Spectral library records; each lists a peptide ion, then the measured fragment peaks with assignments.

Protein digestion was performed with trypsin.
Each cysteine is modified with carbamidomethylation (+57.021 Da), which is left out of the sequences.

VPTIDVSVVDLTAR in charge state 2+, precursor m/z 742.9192
136.076;999
860.482;603 <y8>
1074.578;544 <y10>
731.391;313
1288.706;311 <y12>
906.453;305
293.112;293
959.547;276 <y9>
1187.657;272 <y11>
120.081;268
129.102;258
1007.540;254 <b10-H2O>
157.133;240
805.407;233
844.477;226
199.108;214
427.218;211 <internal PTID>
1110.545;207
674.383;198 <y6>
526.286;196 <b5>
693.383;189 <y13²⁺>
147.113;188
265.118;186
298.176;181 <b3>
185.128;178
632.324;175
197.128;172 <b2>
249.159;171
169.133;161 <a2>
215.139;158
348.191;155
773.450;152 <y7>
245.076;151
460.286;147 <y4>
358.106;142
277.154;132
258.144;130
187.144;124
1136.575;123
482.308;117
619.328;114
1053.521;108
229.118;103
175.119;102 <y1>
374.239;100
275.171;99
456.176;99
185.165;99
415.127;98
171.112;97
372.223;96
130.086;95
993.540;94
104.053;93
503.281;90
159.091;87
280.165;84 <b3-H2O>
227.066;81
110.071;80
102.055;80
575.314;78 <y5>
490.285;77
899.470;76
430.301;75
Confidence: firm, 99%

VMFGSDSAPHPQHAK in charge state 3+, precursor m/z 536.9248
203.121;999 <a2>
155.118;953
580.319;799 <y5>
856.414;789
814.431;557 <y7>
218.150;540 <y2>
129.102;500 <y1-H2O>
120.081;497 <F immonium>
147.113;417 <y1>
690.334;296 <y13²⁺ isotope>
231.116;287 <b2>
616.293;258 <y12²⁺>
440.261;256
689.828;216 <y13²⁺>
130.086;189 <y1-NH3>
628.304;178
110.071;174 <H immonium>
299.062;171
669.332;162
215.062;161
407.719;150 <y7²⁺>
175.119;147
251.121;146
355.208;141 <y3>
205.097;130 <internal FG>
741.388;127
927.450;121
803.427;115
172.072;114
587.784;114 <y11²⁺>
235.118;113 <internal PH>
185.165;107
136.076;102
717.380;101 <y6>
831.448;97
200.139;95 <y2-H2O>
515.219;95
271.140;92
885.466;92 <y8>
972.502;90 <y9>
862.375;90
189.087;86
104.053;86 <M immonium>
300.061;85
1231.584;81 <y12>
407.154;79 <internal FGSD>
434.214;79 <internal PQHA>
607.285;77 <y12-H2O²⁺>
333.175;76
169.133;72
363.175;70 <internal HPQ>
652.264;70
171.112;68
562.306;67
713.390;67
486.752;67 <y9²⁺>
199.180;66
799.333;66
680.816;65 <y13-H2O²⁺>
528.767;63
209.102;62 <internal HA>
177.102;62 <internal FG-CO>
400.144;61
207.124;60 <internal PH-CO>
Confidence: firm, 99%

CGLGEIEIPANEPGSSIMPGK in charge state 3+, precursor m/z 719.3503
301.186;999 <y3>
873.448;980 <y9>
412.182;527 <internal PANE>
759.331;456 <b7>
283.139;453 <internal PAN>
872.416;328 <b8>
437.226;272 <y9²⁺>
129.102;269 <y1-H2O>
136.076;258
776.398;250 <y8>
120.081;248
331.143;236 <b3>
517.206;235 <b5>
573.270;227 <internal PGSSIM>
741.324;218 <b7-H2O>
169.097;205 <internal PA>
147.113;199 <y1>
204.134;199 <y2>
432.227;186 <y4>
303.350;172
218.059;168 <b2>
244.092;159 <internal NE>
384.187;158
1284.619;152 <y13>
442.231;143 <internal PGSSI>
201.123;140 <internal SI>
630.287;127 <b6>
642.816;87 <y13²⁺>
141.102;85 <internal PA-CO>
555.258;85
844.421;85 <a8>
175.119;83
894.460;75
357.176;72 <internal GLGE>
233.164;72
424.219;71
311.134;69
155.081;69 <internal PG>
187.144;67
1267.588;66 <y13-NH3>
854.406;62 <b8-H2O>
102.055;60 <E immonium>
183.149;58
283.176;57 <y3-H2O>
242.112;56 <internal PGS>
994.453;56
612.278;55 <b6-H2O>
215.138;55 <internal EI-CO>
228.134;54 <internal GLG>
130.086;54 <y1-NH3>
827.398;54
243.133;53 <internal EI>
199.180;52
1283.592;52 <b12>
527.262;51
792.398;50
525.268;50
731.332;50
101.071;49
110.071;48
631.281;48
1003.500;48
303.147;48 <a3>
159.076;48
Confidence: firm, 99%